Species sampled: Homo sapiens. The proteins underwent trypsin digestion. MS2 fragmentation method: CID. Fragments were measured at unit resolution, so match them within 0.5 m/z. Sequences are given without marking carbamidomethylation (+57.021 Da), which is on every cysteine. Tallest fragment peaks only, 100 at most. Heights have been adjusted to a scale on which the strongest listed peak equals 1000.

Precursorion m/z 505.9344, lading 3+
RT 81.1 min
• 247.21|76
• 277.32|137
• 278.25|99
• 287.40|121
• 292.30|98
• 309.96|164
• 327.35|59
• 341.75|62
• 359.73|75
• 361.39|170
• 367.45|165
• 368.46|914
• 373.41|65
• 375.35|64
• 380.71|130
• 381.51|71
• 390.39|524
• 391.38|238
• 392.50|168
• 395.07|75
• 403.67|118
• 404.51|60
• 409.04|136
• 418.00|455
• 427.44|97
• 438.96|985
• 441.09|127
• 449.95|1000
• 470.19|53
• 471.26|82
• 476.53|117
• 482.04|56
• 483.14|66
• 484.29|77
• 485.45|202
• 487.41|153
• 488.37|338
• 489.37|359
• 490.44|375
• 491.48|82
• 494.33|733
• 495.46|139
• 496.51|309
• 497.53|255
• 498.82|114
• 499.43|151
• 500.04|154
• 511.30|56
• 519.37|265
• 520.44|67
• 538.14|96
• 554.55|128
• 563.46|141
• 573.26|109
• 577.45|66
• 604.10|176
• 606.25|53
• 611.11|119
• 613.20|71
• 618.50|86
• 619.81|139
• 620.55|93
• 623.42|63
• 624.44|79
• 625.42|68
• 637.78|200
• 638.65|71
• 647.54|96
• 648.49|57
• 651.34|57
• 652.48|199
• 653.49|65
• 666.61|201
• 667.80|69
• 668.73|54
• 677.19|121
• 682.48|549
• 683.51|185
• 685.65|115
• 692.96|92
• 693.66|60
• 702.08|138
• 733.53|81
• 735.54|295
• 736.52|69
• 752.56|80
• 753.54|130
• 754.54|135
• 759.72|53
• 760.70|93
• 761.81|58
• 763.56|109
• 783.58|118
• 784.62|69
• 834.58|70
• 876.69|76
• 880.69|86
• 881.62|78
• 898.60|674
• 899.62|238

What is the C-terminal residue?
It is lysine (K).

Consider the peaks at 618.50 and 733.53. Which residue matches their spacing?
Between the peaks lies a gap of 115.03, matching aspartate (D), for which the residue mass is 115.03.

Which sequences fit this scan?
YKVVQDTYQIMK, 0.99

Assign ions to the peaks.
y2 278.25
b2 292.30
b5 2+ 309.96
b6 2+ 367.45
y3 or b3 391.38
b7 2+ 418.00
y7 2+ 449.95
b4 490.44
b4 M+1 491.48
b8 2+ 499.43
y4 519.37
y4 M+1 520.44
b9-H2O 2+ or y9-H2O 2+ 554.55
y9 2+ or b9 2+ 563.46
b5 618.50
y5 682.48
y5 M+1 683.51
b11 2+ 685.65
b6 733.53
y6 783.58
y6 M+1 784.62
b7 834.58
y7 898.60
y7 M+1 899.62

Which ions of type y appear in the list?
y2, y4, y5, y6 and y7.

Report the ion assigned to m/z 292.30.
Ion b2 is the peak at m/z 292.30: the first 2 residues (YK), charge 1+.

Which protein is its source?
Hepatocyte growth factor-regulated tyrosine kinase substrate (HGS, O14964), residues 125 to 136.

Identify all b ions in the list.
b2, b4, b5, b6, b7, b8 and b11.